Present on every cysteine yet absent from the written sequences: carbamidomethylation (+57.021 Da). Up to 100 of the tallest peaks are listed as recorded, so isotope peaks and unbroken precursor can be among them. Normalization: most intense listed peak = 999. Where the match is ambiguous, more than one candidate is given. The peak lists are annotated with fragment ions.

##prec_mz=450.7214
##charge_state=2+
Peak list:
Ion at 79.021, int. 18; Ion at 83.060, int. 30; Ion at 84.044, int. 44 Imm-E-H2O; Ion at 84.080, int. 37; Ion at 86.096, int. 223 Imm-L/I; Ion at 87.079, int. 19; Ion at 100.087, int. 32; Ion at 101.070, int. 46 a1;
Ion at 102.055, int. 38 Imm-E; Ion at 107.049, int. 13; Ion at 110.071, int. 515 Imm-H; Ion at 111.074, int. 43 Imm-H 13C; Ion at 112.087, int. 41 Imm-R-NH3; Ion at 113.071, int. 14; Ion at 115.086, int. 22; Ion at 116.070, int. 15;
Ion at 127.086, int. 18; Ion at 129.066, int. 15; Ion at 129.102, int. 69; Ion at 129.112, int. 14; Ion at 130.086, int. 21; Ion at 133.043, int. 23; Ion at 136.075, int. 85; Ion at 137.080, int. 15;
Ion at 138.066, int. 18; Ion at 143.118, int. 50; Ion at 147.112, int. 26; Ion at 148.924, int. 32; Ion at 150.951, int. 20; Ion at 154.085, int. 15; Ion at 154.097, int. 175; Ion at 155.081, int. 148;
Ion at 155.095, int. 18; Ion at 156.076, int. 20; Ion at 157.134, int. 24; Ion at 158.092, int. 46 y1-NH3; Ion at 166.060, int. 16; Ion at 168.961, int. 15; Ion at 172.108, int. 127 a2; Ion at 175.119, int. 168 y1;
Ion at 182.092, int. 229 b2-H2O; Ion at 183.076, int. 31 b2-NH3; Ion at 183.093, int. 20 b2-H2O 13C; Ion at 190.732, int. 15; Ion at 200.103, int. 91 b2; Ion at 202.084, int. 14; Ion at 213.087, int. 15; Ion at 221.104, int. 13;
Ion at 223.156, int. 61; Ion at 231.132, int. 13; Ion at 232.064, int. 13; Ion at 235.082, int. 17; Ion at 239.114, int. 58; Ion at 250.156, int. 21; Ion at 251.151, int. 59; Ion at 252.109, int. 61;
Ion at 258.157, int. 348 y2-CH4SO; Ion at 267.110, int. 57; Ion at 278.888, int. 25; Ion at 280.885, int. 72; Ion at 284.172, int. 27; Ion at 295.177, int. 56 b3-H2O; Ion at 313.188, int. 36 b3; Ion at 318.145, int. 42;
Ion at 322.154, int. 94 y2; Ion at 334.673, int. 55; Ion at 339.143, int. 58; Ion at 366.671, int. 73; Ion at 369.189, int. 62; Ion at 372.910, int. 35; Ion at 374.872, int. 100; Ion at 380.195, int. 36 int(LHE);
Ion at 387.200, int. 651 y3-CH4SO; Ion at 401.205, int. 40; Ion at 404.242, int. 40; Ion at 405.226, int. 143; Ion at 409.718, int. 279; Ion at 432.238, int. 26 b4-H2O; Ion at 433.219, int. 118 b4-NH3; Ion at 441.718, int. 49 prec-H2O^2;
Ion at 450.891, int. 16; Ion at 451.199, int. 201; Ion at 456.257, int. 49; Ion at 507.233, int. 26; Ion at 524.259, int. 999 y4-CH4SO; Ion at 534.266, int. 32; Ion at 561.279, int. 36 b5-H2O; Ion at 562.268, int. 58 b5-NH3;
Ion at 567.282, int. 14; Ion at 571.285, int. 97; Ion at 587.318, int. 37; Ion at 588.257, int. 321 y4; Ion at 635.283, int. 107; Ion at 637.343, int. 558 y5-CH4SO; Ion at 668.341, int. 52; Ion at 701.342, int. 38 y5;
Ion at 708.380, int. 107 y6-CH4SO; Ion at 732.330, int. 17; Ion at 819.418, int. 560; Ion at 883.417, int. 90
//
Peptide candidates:
#1 QALHEM(ox)R (prob. 0.90)
Modifications: oxidation on M6
Formula: C36H61N13O12S
Error: -0.1 ppm
Share of listed intensity explained: 58%
Bond coverage: 4 of 6
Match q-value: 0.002
Source protein: Lamin-B1 (LMNB1, P20700)
Taxon: Homo sapiens
Measured neutral mass: 899.428 Da

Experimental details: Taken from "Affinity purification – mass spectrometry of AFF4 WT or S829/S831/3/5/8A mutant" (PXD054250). The sample analysed here came from Homo sapiens. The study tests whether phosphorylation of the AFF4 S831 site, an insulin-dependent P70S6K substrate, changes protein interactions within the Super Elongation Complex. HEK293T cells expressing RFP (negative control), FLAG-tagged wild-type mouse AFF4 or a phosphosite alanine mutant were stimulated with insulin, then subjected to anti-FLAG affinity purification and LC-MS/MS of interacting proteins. Sample conditions: strain: HEK293T; material: cells; treatment: insulin; dose: 100 nM; time: 30 min; extract: anti-FLAG immunoprecipitation. Proteins were cut into peptides with trypsin. The experiment used Orbitrap Fusion Lumos as its mass spectrometer. Peaks come from MaxQuant's processed lists, in which most multiply charged fragments are given as 1+.